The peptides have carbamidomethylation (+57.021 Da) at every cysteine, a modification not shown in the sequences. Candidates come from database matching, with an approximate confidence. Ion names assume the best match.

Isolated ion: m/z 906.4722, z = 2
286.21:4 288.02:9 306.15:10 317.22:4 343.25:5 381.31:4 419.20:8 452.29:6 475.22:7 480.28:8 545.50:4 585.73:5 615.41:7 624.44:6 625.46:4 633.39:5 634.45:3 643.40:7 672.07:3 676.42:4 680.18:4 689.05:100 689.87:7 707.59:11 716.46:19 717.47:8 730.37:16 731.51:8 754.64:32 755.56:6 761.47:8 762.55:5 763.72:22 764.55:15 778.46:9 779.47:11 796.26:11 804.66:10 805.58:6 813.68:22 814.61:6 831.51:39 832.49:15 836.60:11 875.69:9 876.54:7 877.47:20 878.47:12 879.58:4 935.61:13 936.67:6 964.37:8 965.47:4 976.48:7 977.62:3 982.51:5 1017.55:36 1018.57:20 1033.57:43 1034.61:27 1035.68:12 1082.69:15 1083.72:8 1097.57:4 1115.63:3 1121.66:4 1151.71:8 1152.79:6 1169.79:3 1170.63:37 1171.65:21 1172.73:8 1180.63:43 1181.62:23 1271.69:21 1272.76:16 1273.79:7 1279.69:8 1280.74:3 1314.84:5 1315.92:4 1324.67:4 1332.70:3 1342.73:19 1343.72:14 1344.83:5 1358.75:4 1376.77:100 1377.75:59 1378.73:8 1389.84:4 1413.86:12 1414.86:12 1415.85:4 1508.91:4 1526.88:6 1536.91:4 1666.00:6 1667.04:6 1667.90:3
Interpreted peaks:
- y4+, 480.28
- y5+ +Y, 643.40
- y6+ +S, 730.37
- y7+ +F, 877.47
- y8+ +V, 976.48
- y9+ +G, 1033.57
- y10+ +H, 1170.63
- y11+ +T, 1271.69
- y12+ +A, 1342.73
- y12++, 672.07
- y13+ +A, 1413.86
- y13++, 707.59
- y14+ +L, 1526.88
- y15++ +V, 813.68
- b3+ +SVV, 286.21
- b8+, 779.47
- b9+ +G, 836.60
- b10+ +V, 935.61
- b11+ +F, 1082.69
- b12+ +S, 1169.79
- b13+ +Y, 1332.70
- b14+ +G, 1389.84
- b15+ +F, 1536.91
- b16+ +E, 1666.00
- y12-H2O+, 1324.67
- y15-H2O++, 804.66
- b4-H2O+, 381.31
- b5-H2O+, 452.29
- b7-H2O+, 624.44
- b8-H2O+, 761.47
- b12-H2O+, 1151.71
- b13-H2O+, 1314.84
- y6+ isotope, 731.51
- y7+ isotope, 878.47
- b10+ isotope, 936.67
- y8+ isotope, 977.62
- y9+ isotope, 1034.61
- b11+ isotope, 1083.72
- b12-H2O+ isotope, 1152.79
- y10+ isotope, 1171.65
- y11+ isotope, 1272.76
- b13-H2O+ isotope, 1315.92
- y12+ isotope, 1343.72
- y13+ isotope, 1414.86
- b16+ isotope, 1667.04
Proposed peptide: SVVLAATHGVFSYGFEK
Confidence in the match: 99%
PTMs: none | Theoretical neutral mass: 1810.9254 Da | Precursor error: +2.5 ppm | Share of listed intensity explained: 39% | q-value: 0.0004 | Species: Mesomycoplasma hyopneumoniae | Residues whose order the peaks leave open: S1-V2

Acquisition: The study covers Mesomycoplasma hyopneumoniae 232 and Mycoplasma feriruminatoris. Experimental condition: strain: 232; material: cells; medium: Hayflick medium without glucose with 0.5% sodium pyruvate; time: 48 h growth. Protease for the digest: trypsin. Note that the data were acquired on LTQ Orbitrap Velos with CID fragmentation. Fragment masses are of low resolution, good to about 0.5 m/z.